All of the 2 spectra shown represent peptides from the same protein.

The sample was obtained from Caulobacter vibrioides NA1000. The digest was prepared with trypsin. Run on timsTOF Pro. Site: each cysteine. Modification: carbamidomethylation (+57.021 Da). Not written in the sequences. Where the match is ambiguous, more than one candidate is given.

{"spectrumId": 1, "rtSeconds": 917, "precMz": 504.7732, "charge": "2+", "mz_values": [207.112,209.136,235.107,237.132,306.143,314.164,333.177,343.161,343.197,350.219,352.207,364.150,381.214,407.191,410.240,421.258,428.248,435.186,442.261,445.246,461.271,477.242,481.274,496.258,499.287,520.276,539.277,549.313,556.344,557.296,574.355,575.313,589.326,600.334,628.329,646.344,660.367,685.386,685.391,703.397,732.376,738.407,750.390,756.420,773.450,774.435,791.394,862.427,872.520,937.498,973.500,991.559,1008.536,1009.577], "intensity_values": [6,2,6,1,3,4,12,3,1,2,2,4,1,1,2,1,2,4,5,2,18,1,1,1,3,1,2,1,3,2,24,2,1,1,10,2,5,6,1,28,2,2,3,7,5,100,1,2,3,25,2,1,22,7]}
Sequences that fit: {"AYAELKGEK": "99%"}
What each peak is: [(333.177, "y3"), (461.271, "y4"), (574.355, "y5"), (703.397, "y6"), (774.435, "y7"), (937.498, "y8"), (235.107, "b2"), (306.143, "b3"), (435.186, "b4"), (862.427, "b8"), (556.344, "y5-H2O"), (685.386, "y6-H2O"), (343.197, "y6-H2O 2+"), (756.420, "y7-H2O"), (207.112, "a2"), (407.191, "a4"), (496.258, "precursor-NH3 2+"), (1008.536, "precursor"), (364.150, "internal YAE"), (428.248, "internal ELKG")]
Likely co-fragmented peptide: HVIAQSNIK/2 at m/z 505.29, with b2 237.132, b3 350.219, b4 421.258, b5 549.313, y5 589.326, y6 660.367, b7 750.390, y7 773.450, y8 872.520

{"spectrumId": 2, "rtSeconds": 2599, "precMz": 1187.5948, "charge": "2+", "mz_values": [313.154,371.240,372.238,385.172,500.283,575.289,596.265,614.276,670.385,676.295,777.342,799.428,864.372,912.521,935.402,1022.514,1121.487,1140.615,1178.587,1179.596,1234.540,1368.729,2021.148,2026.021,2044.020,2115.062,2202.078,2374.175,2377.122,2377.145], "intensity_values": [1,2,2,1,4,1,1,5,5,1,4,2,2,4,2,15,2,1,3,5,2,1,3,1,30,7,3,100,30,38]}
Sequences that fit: {"TASAPGEYSAADIEVLEGLEPVR": "99%"}
What each peak is: [(371.240, "y3"), (500.283, "y4"), (670.385, "y6"), (799.428, "y7"), (912.521, "y8"), (1140.615, "y10"), (1368.729, "y12"), (2044.020, "y19"), (1022.514, "y19 2+"), (2115.062, "y20"), (2202.078, "y21"), (614.276, "b7"), (777.342, "b8"), (864.372, "b9"), (935.402, "b10"), (1121.487, "b12"), (1234.540, "b13"), (2026.021, "y19-H2O"), (313.154, "b4-H2O"), (596.265, "b7-H2O"), (1178.587, "precursor-H2O 2+"), (2374.175, "precursor")]

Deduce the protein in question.
DNA topoisomerase 4 subunit B (parE, O54479).

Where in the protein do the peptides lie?
TASAPGEYSAADIEVLEGLEPVR (48-70), AYAELKGEK (357-365).

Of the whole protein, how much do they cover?
32/695 residues (5%).